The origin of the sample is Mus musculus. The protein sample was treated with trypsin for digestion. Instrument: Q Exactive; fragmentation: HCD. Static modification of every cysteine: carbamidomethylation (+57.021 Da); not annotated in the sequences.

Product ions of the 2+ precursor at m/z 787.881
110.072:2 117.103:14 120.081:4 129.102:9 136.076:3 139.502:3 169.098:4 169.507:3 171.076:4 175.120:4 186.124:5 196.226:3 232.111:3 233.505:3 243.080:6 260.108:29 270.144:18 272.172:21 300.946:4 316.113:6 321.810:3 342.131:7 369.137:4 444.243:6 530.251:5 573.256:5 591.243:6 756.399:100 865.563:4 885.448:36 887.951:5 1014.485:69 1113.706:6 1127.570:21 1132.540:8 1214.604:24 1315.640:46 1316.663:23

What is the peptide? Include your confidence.
VCTSLEEPSNSVPR (secure)

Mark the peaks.
y1 (175.120); a2 (232.111); b2 (260.108); y2 (272.172); y7 (756.399); y8 (885.448); y9 (1014.485); y10 (1127.570); y11 (1214.604); y12 (1315.640)

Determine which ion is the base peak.
The peak at m/z 756.399 comes from y7, that is, the last 7 residues (PSNSVPR), charge 1+.

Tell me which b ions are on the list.
b2.

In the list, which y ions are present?
y1, y2, y7, y8, y9, y10, y11 and y12.